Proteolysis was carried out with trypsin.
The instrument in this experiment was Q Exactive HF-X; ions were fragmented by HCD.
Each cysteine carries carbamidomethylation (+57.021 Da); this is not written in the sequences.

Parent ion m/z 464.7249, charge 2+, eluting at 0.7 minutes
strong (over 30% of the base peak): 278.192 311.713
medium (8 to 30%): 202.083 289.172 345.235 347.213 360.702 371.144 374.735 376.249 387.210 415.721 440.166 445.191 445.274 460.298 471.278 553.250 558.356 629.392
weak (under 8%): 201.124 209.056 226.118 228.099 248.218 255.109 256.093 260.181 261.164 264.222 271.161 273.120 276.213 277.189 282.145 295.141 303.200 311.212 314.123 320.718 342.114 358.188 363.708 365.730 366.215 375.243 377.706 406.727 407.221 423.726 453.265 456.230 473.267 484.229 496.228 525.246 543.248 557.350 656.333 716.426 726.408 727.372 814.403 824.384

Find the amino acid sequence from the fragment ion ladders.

The precursor appears at m/z 464.7249 with charge 2+; its neutral mass is 927.435 Da.

Reading from the C-terminal end, the y series starts at water plus a proton (19.018):
y? 376.249: +357.231 = an open gap
y? 543.248: +166.999 = S(+79.97)
y? 656.333: +113.085 = L/I
y? 727.372: +71.039 = A
y? 814.403: +87.031 = S
What is left from the last y ion to MH+: 114.04 = N

b series read N-terminus first; origin at a proton (1.007):
b2 202.083: +201.076 = possibly N + S (order not shown)
b3 273.120: +71.037 = A

The steps fix NSALS(+79.97){357.231}, where a mass stands for residues that they leave open. L stands for leucine or isoleucine, which have the same mass.

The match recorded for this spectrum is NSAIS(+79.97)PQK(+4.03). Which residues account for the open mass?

PQK(+4.03) accounts for the 357.231 gap (calc. 357.231).
Whole peptide: calculated 927.436 Da, measured 927.435.

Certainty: 99%
Ions assigned: 376.249: y3; 543.248: y4; 656.333: y5; 727.372: y6; 814.403: y7; 202.083: b2; 273.120: b3; 445.274: y4-H3PO4; 558.356: y5-H3PO4; 629.392: y6-H3PO4; 716.426: y7-H3PO4; 255.109: b3-H2O; 256.093: b3-NH3